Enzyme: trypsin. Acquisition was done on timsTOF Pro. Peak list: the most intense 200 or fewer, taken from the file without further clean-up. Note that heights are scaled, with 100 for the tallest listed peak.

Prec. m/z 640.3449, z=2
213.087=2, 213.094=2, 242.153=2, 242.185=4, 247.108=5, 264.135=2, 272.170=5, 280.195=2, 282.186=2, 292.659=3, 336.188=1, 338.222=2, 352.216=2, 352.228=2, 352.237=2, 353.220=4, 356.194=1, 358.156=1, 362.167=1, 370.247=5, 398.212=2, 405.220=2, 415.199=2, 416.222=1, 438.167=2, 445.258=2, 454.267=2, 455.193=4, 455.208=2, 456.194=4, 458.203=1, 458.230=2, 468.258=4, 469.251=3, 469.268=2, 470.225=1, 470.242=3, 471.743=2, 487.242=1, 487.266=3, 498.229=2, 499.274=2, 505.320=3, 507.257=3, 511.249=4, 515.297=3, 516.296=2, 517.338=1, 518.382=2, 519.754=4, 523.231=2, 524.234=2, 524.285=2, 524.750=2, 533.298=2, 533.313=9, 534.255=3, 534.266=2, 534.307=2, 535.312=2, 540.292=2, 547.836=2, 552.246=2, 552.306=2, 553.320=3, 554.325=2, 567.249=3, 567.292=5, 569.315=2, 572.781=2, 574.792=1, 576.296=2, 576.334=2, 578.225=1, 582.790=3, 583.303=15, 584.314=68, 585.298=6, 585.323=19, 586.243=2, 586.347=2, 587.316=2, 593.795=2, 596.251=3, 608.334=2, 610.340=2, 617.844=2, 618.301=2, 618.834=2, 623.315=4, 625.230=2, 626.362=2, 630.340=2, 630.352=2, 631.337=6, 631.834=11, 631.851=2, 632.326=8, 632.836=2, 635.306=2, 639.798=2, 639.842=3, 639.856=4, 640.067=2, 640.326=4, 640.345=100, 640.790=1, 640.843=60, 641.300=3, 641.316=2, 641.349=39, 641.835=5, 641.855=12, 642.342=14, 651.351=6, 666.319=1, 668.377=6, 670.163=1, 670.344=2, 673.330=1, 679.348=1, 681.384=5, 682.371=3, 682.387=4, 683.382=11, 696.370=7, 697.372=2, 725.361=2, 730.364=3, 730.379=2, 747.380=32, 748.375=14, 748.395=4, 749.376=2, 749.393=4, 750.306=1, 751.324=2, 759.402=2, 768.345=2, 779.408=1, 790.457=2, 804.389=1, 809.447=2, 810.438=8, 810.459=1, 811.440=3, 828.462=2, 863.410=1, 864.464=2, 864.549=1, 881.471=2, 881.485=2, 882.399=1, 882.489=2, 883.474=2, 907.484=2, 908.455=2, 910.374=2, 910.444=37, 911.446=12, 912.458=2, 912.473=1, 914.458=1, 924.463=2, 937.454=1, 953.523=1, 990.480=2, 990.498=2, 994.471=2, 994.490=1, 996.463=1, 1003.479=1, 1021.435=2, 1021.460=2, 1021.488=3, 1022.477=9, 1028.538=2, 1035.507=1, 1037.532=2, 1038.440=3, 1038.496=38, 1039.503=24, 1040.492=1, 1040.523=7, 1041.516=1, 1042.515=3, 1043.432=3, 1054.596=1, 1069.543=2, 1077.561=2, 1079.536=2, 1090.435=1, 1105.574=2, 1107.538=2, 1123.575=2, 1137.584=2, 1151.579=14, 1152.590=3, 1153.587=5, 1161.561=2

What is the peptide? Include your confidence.
KLQYYPNTPR (prob. 0.99)

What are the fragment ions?
| m/z | ion |
|---|---|
| 242.185 | b2 |
| 272.170 | y2 |
| 292.659 | y5++ |
| 352.237 | b3-H2O |
| 353.220 | b3-NH3 |
| 356.194 | y3-NH3 |
| 370.247 | b3 |
| 455.193 | QYY internal |
| 469.251 | y4-H2O |
| 470.242 | y4-NH3 |
| 487.266 | y4 |
| 511.249 | y8-NH3++ |
| 515.297 | b4-H2O |
| 516.296 | b4-H2O 13C |
| 519.754 | y8++ |
| 533.313 | b4 |
| 552.246 | QYYP internal |
| 567.292 | y5-NH3 |
| 576.296 | y9++ |
| 584.314 | y5 |
| 631.337 | parent-H2O++ |
| 631.834 | parent-NH3++ |
| 640.345 | parent++ |
| 640.843 | parent++ 13C |
| 641.349 | parent++ 13C2 |
| 641.855 | parent++ 13C3 |
| 668.377 | a5 |
| 679.348 | b5-NH3 |
| 696.370 | b5 |
| 697.372 | b5 13C |
| 730.364 | y6-NH3 |
| 747.380 | y6 |
| 907.484 | b7 |
| 910.444 | y7 |
| 911.446 | y7 13C |
| 990.498 | b8-H2O |
| 1021.488 | y8-NH3 |
| 1038.496 | y8 |
| 1039.503 | y8 13C |
| 1105.574 | b9 |
| 1151.579 | y9 |
| 1152.590 | y9 13C |

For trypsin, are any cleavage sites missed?
Missed cleavage count: 1; located after K1.

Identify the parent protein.
Cell growth-regulating nucleolar protein (EDS130_LOCUS2184, A0A814DP75, Adineta ricciae), residues 103 to 112; the same sequence is also encoded elsewhere (other genes: 8).

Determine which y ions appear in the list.
y2, y4, y5, y6, y7, y8 and y9.

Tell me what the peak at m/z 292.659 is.
The ion y5++ accounts for m/z 292.659: the last 5 residues (PNTPR), charge 2+.